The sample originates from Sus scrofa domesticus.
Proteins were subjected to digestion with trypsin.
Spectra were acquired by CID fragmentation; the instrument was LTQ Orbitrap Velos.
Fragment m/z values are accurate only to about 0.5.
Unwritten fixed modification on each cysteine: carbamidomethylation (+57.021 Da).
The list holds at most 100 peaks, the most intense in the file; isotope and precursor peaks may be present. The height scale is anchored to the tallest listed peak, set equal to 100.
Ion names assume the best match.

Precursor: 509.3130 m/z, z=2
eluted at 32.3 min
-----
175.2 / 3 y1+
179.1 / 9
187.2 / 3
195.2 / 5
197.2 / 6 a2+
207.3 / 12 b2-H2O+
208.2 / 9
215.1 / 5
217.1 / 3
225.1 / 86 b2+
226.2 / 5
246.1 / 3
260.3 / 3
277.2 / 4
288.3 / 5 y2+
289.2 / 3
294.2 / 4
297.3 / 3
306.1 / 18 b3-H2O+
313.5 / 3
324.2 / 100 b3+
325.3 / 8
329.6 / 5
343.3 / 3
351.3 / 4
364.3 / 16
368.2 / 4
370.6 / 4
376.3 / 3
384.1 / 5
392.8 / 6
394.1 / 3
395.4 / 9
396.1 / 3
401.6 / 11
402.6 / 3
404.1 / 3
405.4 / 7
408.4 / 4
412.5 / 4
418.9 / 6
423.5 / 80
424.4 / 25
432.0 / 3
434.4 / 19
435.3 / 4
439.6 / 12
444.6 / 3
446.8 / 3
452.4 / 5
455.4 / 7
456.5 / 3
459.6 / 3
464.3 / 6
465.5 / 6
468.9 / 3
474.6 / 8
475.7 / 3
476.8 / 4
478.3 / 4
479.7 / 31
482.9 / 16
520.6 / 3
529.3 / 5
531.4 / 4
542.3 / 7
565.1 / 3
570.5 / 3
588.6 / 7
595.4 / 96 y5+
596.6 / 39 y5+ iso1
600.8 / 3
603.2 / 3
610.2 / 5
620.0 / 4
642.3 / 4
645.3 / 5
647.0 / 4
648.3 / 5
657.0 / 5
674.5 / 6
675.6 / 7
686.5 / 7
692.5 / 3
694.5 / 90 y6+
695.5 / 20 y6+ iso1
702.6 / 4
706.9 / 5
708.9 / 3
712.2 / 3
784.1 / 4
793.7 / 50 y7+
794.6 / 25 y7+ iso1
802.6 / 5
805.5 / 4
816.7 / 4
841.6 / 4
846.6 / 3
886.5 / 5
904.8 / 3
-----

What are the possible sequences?
- SHVVPPILR [0.99]

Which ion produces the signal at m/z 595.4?
The ion at m/z 595.4 is y5+, corresponding to the last 5 residues (PPILR), charge 1+.